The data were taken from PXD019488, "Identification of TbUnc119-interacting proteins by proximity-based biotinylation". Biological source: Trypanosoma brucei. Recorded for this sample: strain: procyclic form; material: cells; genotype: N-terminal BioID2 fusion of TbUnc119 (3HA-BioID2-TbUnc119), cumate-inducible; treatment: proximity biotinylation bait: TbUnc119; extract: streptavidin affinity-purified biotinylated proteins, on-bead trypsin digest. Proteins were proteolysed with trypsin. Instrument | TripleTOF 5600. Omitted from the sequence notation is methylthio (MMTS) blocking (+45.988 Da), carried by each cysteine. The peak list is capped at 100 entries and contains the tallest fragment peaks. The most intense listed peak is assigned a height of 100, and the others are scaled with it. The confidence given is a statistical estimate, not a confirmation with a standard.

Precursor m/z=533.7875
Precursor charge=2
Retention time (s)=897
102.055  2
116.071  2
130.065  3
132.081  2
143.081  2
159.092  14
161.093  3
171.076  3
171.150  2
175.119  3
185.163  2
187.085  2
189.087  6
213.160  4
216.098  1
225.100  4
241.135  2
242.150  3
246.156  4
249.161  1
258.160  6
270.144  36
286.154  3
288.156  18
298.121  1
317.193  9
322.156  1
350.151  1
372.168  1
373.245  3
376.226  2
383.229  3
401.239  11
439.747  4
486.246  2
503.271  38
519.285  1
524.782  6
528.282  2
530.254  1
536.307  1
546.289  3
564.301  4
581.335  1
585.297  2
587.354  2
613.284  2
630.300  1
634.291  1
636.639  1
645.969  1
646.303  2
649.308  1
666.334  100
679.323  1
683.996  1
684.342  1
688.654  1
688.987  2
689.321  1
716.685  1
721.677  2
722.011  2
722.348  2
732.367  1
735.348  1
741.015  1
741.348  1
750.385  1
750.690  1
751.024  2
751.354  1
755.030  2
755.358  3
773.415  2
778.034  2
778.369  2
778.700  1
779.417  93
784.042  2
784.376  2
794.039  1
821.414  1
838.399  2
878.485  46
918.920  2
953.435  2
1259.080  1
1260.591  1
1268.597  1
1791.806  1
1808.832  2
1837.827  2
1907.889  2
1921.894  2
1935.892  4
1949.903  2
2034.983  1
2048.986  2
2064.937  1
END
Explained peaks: int(AA) at 143.081 | imm W at 159.092 | a2 at 161.093 | b2-H2O at 171.076 | y1 at 175.119 | int(VL-CO) at 185.163 | b2 at 189.087 | int(VL) at 213.160 | y2 at 246.156 | b3-H2O at 270.144 | b3 at 288.156 | y3 at 317.193 | int(YW-CO) at 322.156 | int(YW) at 350.151 | a4 at 373.245 | b4-H2O at 383.229 | b4 at 401.239 | y7++ at 439.747 | y4-NH3 at 486.246 | y4 at 503.271 | precursor-H2O++ at 524.782 | a5 at 536.307 | b5-H2O at 546.289 | b5 at 564.301 | y5-NH3 at 649.308 | y5 at 666.334 | b6-H2O at 732.367 | b6 at 750.385 | y6 at 779.417 | b7 at 821.414 | y7 at 878.485
Putative peptide: STVLYWAAR, 99%
Elemental formula: C50H75N13O13 | Calculated mass: 1065.5607 Da | Explained intensity: 77% | Bonds covered: 7 of 8 | Protein: Deoxyhypusine synthase (DHSc, Q38BX0) | Protein positions: 306-314 | Protein's organism: Trypanosoma brucei | Order taken from the database: S1-T2